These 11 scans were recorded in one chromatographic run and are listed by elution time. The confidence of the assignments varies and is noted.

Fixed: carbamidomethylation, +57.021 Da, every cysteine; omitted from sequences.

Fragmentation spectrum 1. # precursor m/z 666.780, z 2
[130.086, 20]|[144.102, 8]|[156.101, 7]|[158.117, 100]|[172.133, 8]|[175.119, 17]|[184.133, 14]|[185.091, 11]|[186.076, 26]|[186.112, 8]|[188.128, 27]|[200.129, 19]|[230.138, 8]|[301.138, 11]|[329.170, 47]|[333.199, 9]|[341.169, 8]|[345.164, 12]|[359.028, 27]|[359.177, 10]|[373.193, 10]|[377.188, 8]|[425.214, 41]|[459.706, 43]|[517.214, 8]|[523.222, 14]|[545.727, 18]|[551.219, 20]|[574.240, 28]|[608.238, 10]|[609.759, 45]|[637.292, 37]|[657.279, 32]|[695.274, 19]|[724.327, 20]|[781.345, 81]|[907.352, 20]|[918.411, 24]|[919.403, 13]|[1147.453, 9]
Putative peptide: (carb)-AAGGDHGSPDSYR
Confidence: 99%
Intensity explained: 42%
Residues the ladder does not order: P9-D10, S11-Y12
Peaks accounted for: 175.119 = y1; 185.091 = internal-SP; 425.214 = y3; 459.706 = y8++; 517.214 = y9++; 545.727 = y10++; 574.240 = y11++; 609.759 = y12++; 637.292 = y5; 724.327 = y6; 781.345 = y7; 918.411 = y8

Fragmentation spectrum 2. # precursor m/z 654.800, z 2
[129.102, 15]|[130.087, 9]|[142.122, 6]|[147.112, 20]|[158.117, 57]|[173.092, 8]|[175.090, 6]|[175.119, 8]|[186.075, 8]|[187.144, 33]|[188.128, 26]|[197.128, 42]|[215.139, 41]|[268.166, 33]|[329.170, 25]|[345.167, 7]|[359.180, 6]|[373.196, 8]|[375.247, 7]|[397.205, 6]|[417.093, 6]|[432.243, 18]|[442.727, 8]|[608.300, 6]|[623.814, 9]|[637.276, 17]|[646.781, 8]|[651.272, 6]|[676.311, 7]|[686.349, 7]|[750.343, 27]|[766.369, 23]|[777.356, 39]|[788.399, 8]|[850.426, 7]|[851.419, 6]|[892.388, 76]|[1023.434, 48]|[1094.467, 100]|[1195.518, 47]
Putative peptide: ITAMDTEDQ(deam)GVK
Confidence: 99%
Intensity explained: 63%
Residues the ladder does not order: E7-D8, Q9-V11
Peaks accounted for: 129.102 = y1-H2O; 130.087 = y1-NH3; 147.112 = y1; 173.092 = internal-TA; 187.144 = a2; 197.128 = b2-H2O; 215.139 = b2; 268.166 = b3-H2O; 432.243 = y4; 676.311 = y6; 777.356 = y7; 892.388 = y8; 1023.434 = y9; 1094.467 = y10; 1195.518 = y11

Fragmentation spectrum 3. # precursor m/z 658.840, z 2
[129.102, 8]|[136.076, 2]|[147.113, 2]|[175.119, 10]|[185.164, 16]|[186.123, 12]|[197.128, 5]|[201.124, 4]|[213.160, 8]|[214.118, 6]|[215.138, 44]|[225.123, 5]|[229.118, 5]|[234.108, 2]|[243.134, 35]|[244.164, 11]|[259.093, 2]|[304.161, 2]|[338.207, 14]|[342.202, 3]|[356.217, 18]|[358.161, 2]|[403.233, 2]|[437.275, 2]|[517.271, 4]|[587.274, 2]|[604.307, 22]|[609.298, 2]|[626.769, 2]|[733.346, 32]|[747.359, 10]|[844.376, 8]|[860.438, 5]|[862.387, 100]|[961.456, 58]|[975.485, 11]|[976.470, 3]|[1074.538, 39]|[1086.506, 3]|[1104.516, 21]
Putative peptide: EILVEESNVQ(deam)R
Confidence: 99%
Intensity explained: 84%
Residues the ladder does not order: E1-I2
Peaks accounted for: 175.119 = y1; 185.164 = internal-LV-CO; 186.123 = internal-NV-CO; 201.124 = internal-VE-CO; 213.160 = internal-LV; 214.118 = internal-NV; 215.138 = a2; 225.123 = b2-H2O; 229.118 = internal-VE; 243.134 = b2; 259.093 = internal-EE; 304.161 = y2; 338.207 = b3-H2O; 342.202 = internal-LVE; 356.217 = b3; 358.161 = internal-VEE; 403.233 = y3; 437.275 = b4-H2O; 517.271 = y4; 587.274 = y5-NH3; 604.307 = y5; 733.346 = y6; 844.376 = y7-H2O; 862.387 = y7; 961.456 = y8; 1074.538 = y9

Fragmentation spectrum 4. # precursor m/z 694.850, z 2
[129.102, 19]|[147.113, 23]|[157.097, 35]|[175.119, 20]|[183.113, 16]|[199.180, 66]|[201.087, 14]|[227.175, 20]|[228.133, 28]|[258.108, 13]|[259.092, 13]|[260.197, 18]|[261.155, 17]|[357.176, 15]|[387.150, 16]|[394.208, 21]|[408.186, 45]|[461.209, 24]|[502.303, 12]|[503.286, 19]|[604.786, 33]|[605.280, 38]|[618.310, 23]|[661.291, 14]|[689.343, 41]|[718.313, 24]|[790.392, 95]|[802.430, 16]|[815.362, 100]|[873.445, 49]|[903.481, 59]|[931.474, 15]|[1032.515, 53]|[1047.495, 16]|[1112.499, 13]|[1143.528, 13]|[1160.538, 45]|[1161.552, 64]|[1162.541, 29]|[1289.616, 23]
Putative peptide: VGAEELTADQN(deam)LK
Confidence: 65%
Alternative assignments: VGAEELTADQ(deam)NLK 35%
Peaks accounted for for the first candidate: 129.102 = a2; 147.113 = y1; 157.097 = b2; 201.087 = internal-AE; 228.133 = b3; 258.108 = internal-GAE; 259.092 = internal-EE; 260.197 = y2; 357.176 = b4; 387.150 = internal-GAEE; 503.286 = y4; 618.310 = y5; 689.343 = y6; 790.392 = y7; 903.481 = y8; 1032.515 = y9; 1161.552 = y10; 1289.616 = y12

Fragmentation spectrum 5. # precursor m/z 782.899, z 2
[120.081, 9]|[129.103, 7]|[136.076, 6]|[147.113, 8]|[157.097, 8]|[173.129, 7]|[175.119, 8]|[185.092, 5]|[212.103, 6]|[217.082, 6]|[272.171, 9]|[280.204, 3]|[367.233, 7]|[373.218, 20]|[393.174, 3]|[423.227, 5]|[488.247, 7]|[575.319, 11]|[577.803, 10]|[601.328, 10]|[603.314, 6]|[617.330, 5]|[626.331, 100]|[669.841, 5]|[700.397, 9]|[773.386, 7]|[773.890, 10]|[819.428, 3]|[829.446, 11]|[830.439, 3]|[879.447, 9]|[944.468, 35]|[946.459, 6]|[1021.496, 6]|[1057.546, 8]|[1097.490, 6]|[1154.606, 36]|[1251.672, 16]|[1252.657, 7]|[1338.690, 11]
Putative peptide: EPSPPIDEVIN(deam)TPR
Confidence: 99%
Intensity explained: 76%
Residues the ladder does not order: E1-P2
Peaks accounted for: 157.097 = internal-PS-CO; 175.119 = y1; 185.092 = internal-PS; 217.082 = internal-N(deam)T; 272.171 = y2; 373.218 = y3; 393.174 = b4-H2O; 488.247 = y4; 577.803 = y10++; 601.328 = y5; 603.314 = b6-H2O; 617.330 = y11-H2O++; 626.331 = y11++; 669.841 = y12++; 700.397 = y6; 773.890 = p-H2O++; 829.446 = y7; 944.468 = y8; 946.459 = b9-H2O; 1057.546 = y9; 1154.606 = y10; 1251.672 = y11; 1338.690 = y12

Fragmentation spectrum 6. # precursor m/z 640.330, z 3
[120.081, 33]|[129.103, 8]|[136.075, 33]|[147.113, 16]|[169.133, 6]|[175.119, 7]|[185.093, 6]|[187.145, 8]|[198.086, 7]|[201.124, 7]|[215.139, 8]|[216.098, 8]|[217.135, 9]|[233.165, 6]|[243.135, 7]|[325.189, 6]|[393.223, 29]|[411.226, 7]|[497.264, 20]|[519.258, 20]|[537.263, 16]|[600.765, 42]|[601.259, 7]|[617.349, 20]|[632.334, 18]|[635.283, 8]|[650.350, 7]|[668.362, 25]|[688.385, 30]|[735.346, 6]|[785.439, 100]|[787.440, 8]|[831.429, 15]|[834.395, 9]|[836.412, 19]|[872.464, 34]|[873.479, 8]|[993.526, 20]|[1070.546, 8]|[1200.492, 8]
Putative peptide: EPVQTLYSQSPALELDK selected as M+1
Confidence: 80%
Alternative assignments: EPVQTLYSQ(deam)SPALELDK 5%
Peaks accounted for for the first candidate: 129.103 = y1-H2O; 136.075 = imm(Y); 147.113 = y1; 185.093 = internal-SP; 187.145 = internal-TL-CO; 198.086 = internal-SQ-H2O; 215.139 = internal-TL; 216.098 = internal-SQ; 243.135 = internal-LE; 393.223 = y7++; 411.226 = internal-PALE; 537.263 = b5-H2O; 617.349 = y5; 650.350 = b6-H2O; 668.362 = b6; 688.385 = y6; 785.439 = y7; 831.429 = b7; 872.464 = y8; 1070.546 = y10-NH3

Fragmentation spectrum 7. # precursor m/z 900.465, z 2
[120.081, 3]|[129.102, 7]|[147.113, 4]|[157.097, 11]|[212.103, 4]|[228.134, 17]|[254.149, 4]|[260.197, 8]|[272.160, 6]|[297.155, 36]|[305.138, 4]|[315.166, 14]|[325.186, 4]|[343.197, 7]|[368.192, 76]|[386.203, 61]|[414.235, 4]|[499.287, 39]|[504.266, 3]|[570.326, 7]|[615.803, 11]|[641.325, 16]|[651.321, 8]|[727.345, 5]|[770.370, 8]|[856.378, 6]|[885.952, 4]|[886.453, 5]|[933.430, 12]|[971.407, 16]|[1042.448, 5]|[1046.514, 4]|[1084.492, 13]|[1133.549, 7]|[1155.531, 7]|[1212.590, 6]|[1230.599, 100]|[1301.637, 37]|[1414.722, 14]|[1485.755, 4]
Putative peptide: (carb)-LASALAPSIYEHEDIK
Confidence: 99%
Intensity explained: 88%
Residues the ladder does not order: E13-D14
Peaks accounted for: 129.102 = a1; 147.113 = y1; 157.097 = b1; 228.134 = b2; 254.149 = internal-SAL-H2O; 260.197 = y2; 272.160 = internal-SAL; 297.155 = b3-H2O; 315.166 = b3; 343.197 = internal-ASAL; 368.192 = b4-H2O; 386.203 = b4; 499.287 = b5; 504.266 = y4; 570.326 = b6; 615.803 = y10++; 641.325 = y5; 651.321 = y11++; 727.345 = internal-PSIYEH; 770.370 = y6; 933.430 = y7; 1046.514 = y8; 1133.549 = y9; 1212.590 = y10-H2O; 1230.599 = y10; 1301.637 = y11; 1414.722 = y12; 1485.755 = y13

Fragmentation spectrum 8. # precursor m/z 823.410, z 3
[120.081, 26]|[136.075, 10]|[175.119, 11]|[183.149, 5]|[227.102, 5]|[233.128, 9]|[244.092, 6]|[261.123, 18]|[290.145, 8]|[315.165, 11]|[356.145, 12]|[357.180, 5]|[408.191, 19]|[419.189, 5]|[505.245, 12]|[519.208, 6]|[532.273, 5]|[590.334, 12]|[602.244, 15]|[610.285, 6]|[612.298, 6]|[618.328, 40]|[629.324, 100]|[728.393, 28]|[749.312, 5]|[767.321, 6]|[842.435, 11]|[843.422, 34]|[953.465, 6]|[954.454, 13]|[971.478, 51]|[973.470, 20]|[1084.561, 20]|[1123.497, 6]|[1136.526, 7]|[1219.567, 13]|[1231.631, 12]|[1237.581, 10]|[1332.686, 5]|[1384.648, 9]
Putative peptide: PYFPIPEEYTFIQN(deam)VPLEDR
Confidence: 90%
Alternative assignments: PYFPIPEEYTFIQ(deam)NVPLEDR 10%
Intensity explained: 91%
Residues the ladder does not order: P1-Y2, P6-E8
Peaks accounted for for the first candidate: 120.081 = imm(F); 136.075 = imm(Y); 175.119 = y1; 227.102 = internal-PE; 233.128 = a2; 244.092 = internal-QN(deam); 261.123 = b2; 290.145 = y2; 315.165 = y5++; 356.145 = internal-PEE; 408.191 = b3; 419.189 = y3; 505.245 = b4; 519.208 = internal-PEEY; 532.273 = y4; 590.334 = a5; 612.298 = y5-NH3; 618.328 = b5; 629.324 = y5; 728.393 = y6; 767.321 = internal-PEEYTF; 843.422 = y7; 953.465 = y8-H2O; 954.454 = y8-NH3; 971.478 = y8; 973.470 = b8; 1084.561 = y9; 1136.526 = b9; 1219.567 = b10-H2O; 1231.631 = y10; 1237.581 = b10; 1332.686 = y11; 1384.648 = b11

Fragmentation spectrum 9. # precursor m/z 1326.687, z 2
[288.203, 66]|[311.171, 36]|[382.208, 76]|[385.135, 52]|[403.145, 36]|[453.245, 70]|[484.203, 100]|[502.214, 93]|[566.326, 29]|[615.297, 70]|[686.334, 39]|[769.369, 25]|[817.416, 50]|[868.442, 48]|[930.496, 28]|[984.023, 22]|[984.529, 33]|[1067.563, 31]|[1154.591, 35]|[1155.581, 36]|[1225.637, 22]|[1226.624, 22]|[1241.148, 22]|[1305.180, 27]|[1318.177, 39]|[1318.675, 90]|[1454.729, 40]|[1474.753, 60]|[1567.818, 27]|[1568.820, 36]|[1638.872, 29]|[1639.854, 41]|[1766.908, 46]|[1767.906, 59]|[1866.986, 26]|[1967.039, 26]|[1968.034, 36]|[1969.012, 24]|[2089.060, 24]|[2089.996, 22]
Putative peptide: (carb)-EETVLATVQALQTASHLSQQADLR
Confidence: 99%
Intensity explained: 70%
Residues the ladder does not order: E1-T3, T7-V8, Q12-T13, S18-D22, L23-R24
Peaks accounted for: 288.203 = y2; 385.135 = b3-H2O; 403.145 = b3; 484.203 = b4-H2O; 502.214 = b4; 615.297 = b5; 686.334 = b6; 769.369 = b7-H2O; 817.416 = y7; 868.442 = b8-H2O; 930.496 = y8; 984.023 = y18++; 984.529 = y18++ isotope; 1067.563 = y9; 1154.591 = y10; 1225.637 = y11; 1318.177 = p-NH3++; 1318.675 = p-NH3++ isotope; 1454.729 = y13; 1567.818 = y14; 1568.820 = y14 isotope; 1638.872 = y15; 1766.908 = y16; 1767.906 = y16 isotope; 1967.039 = y18; 1968.034 = y18 isotope

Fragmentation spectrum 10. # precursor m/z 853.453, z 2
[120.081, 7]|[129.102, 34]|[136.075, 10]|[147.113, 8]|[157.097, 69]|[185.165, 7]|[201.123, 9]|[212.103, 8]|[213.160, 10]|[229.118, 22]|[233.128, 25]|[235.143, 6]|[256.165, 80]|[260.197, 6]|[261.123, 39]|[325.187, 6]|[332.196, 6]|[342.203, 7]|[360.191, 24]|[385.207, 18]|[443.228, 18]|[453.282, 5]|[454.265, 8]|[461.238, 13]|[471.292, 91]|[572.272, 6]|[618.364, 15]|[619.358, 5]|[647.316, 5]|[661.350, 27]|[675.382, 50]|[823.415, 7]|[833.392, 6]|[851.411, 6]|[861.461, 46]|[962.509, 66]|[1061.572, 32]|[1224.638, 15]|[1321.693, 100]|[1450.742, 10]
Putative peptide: (carb)-IVEPYVTWGFPNLK
Confidence: 99%
Intensity explained: 91%
Residues the ladder does not order: P11-N12
Peaks accounted for: 120.081 = imm(F); 129.102 = a1; 136.075 = imm(Y); 147.113 = y1; 157.097 = b1; 201.123 = internal-VT; 212.103 = internal-PN; 229.118 = internal-VE; 233.128 = internal-PY-CO; 256.165 = b2; 260.197 = y2; 261.123 = internal-PY; 325.187 = internal-PNL; 360.191 = internal-PYV; 385.207 = b3; 453.282 = y4-H2O; 454.265 = y4-NH3; 461.238 = internal-PYVT; 471.292 = y4; 618.364 = y5; 647.316 = internal-PYVTW; 661.350 = y11++; 675.382 = y6; 861.461 = y7; 962.509 = y8; 1061.572 = y9; 1224.638 = y10; 1321.693 = y11; 1450.742 = y12

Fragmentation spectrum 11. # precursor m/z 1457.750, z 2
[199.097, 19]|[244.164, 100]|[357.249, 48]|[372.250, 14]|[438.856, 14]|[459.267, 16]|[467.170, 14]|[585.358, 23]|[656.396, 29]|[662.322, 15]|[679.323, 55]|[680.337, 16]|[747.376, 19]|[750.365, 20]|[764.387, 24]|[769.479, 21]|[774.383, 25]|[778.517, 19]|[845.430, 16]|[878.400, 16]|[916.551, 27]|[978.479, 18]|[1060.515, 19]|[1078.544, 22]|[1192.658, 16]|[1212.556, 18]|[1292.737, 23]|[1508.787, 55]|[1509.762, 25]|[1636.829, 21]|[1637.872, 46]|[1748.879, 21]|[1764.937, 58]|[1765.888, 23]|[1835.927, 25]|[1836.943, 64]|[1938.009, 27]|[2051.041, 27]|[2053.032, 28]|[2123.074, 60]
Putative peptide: VLTYSDLANTAQQSETFQFLADILPK selected as M+1
Confidence: 65%
Alternative assignments: VLTYSDLANTAQQSETFQ(deam)FLADILPK 10%; VLTYSDLANTAQQ(deam)SETFQFLADILPK 5%; VLTYSDLANTAQ(deam)QSETFQFLADILPK 5%
Peaks accounted for for the first candidate: 244.164 = y2; 357.249 = y3; 459.267 = b4-H2O; 585.358 = y5; 656.396 = y6; 679.323 = b6; 769.479 = y7; 845.430 = b8-H2O; 916.551 = y8; 1060.515 = b10-H2O; 1078.544 = b10; 1292.737 = y11; 1508.787 = y13; 1636.829 = y14; 1764.937 = y15; 1835.927 = y16; 1836.943 = y16 isotope; 2051.041 = y18

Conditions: The biological material was derived from Homo sapiens. The sample: run type: fraction series; strain: HEK293; material: cells; fraction: 05. The sample was digested using trypsin. Fragmentation was done with HCD.